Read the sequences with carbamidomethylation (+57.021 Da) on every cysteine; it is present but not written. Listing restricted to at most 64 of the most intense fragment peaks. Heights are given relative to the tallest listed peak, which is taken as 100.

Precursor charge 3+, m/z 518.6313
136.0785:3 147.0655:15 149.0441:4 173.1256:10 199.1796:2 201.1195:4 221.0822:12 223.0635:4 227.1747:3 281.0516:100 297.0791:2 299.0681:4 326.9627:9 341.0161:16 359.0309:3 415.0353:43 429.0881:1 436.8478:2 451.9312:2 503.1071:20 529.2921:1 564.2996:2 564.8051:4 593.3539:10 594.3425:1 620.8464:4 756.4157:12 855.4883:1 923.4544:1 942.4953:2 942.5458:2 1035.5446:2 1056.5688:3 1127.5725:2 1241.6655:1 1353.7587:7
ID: TVILANSVYPLHAR, probability 0.99
Mods: none | Chemical formula: C71H116N20O19 | Precursor error: -0.3 ppm | Bond coverage: 7 of 13 | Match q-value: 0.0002
Assignments: immonium Y 136.0785; a(2) 173.1256; b(2) 201.1195; y(10)²⁺ 564.2996; y(5) 593.3539; y(11)²⁺ 620.8464; y(6) 756.4157; y(7) 855.4883; y(9) 1056.5688; y(12) 1353.7587

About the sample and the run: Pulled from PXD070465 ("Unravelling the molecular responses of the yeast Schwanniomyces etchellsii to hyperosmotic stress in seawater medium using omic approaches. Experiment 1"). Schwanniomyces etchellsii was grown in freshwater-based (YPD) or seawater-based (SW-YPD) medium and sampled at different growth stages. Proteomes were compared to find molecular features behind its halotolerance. Conditions of this sample: organism: Schwanniomyces etchellsii; strain: CECT 11406; material: yeast cells. The peptides come from proteins digested with trypsin. The mass spectrometer used for acquisition was TripleTOF 6600+.